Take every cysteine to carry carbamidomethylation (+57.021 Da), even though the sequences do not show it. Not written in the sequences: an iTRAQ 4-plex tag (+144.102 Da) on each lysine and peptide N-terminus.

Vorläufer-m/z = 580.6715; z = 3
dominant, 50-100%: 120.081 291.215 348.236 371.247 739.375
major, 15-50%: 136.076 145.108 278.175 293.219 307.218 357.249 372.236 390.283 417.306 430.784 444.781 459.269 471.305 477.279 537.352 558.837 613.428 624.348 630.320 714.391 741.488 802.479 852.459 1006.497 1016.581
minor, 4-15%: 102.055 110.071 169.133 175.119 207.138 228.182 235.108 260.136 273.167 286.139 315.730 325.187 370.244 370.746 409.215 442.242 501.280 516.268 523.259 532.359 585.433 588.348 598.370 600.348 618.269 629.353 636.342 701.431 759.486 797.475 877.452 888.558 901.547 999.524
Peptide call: KPVQFLDFEGK (secure)
Formula: C74[13C]9H130N17[15N]3O20; Error: -3.2 ppm; Cleavages seen: 9 of 10; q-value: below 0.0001; Organism: Mus musculus; Observed mass: 1738.993 Da; Residues whose order the peaks leave open: P2-V3
Fragment assignments: 371.247 -> b4(2+), 348.236 -> y2, 291.215 -> y1, 120.081 -> imm. F, 739.375 -> y5, 624.348 -> y4, 477.279 -> y3, 444.781 -> b5(2+), 741.488 -> b4, 558.837 -> b7(2+), 307.218 -> b3(2+), 145.108 -> intact tag, 417.306 -> b1, 613.428 -> b3, 459.269 -> y3-H2O, 852.459 -> y6, 888.558 -> b5, 999.524 -> y7, 325.187 -> PVQ internal, 523.259 -> FLDF internal, 102.055 -> imm. E, 585.433 -> a3

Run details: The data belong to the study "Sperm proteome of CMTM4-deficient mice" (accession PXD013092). Sample source (organism): Mus musculus. Sample conditions: material: sperm; itraq mix: Cmtm4 knockout and wild type. Digestion was done with trypsin. Mass spectrometer used: Q Exactive.